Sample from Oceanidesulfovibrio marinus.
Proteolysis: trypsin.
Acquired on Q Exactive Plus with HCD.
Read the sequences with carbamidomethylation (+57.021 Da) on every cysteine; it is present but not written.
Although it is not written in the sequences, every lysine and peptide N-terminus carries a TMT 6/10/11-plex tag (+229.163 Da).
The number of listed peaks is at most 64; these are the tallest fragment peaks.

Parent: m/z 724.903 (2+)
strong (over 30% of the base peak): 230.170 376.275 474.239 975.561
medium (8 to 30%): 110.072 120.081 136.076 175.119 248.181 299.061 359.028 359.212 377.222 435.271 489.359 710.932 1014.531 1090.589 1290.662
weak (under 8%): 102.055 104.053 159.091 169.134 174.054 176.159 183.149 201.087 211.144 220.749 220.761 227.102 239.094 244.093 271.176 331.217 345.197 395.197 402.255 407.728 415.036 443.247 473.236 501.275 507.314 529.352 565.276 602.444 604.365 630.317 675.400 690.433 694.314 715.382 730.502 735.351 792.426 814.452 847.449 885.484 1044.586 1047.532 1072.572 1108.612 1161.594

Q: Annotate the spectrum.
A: 102.055 imm(E), 120.081 imm(F), 175.119 y1, 201.087 internal AE, 230.170 intact tag, 271.176 y2-NH3, 331.217 a1, 359.212 b1, 435.271 y3, 474.239 b2, 715.382 b5, 814.452 b6, 885.484 b7, 975.561 y9, 1014.531 b8, 1072.572 y10-H2O, 1090.589 y10, 1161.594 b9

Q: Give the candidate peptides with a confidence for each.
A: EN(deam)AAVVAEFLR (confidence 99%)

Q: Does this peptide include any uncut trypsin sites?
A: Count: 0.

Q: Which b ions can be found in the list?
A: b1, b2, b5, b6, b7, b8 and b9.

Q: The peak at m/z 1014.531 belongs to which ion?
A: m/z 1014.531 is due to b8, that is, the first 8 residues (ENAAVVAE), charge 1+.

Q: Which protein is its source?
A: Precorrin-2 C(20)-methyltransferase (cobI, A0ABX6NEV3), residues 80 to 90.